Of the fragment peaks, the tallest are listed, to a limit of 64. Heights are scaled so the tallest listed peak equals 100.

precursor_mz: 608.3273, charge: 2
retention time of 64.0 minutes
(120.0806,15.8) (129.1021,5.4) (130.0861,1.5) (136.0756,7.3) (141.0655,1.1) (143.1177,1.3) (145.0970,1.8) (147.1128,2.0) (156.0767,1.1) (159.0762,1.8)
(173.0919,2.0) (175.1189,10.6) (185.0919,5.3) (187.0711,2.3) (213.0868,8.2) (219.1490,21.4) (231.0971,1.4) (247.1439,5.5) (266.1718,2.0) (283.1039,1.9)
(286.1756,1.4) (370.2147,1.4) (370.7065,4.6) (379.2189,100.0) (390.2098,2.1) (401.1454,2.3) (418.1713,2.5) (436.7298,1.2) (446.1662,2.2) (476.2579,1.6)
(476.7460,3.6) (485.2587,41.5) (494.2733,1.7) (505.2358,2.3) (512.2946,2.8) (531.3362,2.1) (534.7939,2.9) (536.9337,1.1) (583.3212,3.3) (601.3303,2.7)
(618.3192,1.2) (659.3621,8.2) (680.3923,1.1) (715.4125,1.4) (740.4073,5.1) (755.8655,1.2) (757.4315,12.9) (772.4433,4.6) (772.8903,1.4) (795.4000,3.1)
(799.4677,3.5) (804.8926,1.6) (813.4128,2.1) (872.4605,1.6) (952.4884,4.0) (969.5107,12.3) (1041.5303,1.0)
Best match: FVPDPESLRR
Estimated probability: 99%
Modifications: none; Calculated mass: 1214.6408 Da; Share of listed intensity explained: 76%; Bonds covered: 6 of 9; Neutral mass: 1214.640 Da
Annotation:
mz,ion
120.08,immonium F
175.12,y1
185.09,internal PD-28
213.09,internal PD
219.15,a2
247.14,b2
370.21,y6-18^2+
370.71,y6-17^2+
379.22,y6^2+
436.73,y7^2+
476.26,y8-18^2+
476.75,y8-17^2+
485.26,y8^2+
531.34,y4
534.79,y9^2+
583.32,internal PESLR
740.41,y6-17
757.43,y6
872.46,y7
952.49,y8-17
969.51,y8
1041.53,b9

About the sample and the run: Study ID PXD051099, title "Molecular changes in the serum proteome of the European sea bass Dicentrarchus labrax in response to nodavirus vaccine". The material is from Dicentrarchus labrax. Sample conditions: material: blood serum. Peptides were generated by digestion with trypsin. The instrument used was Orbitrap Exploris 480.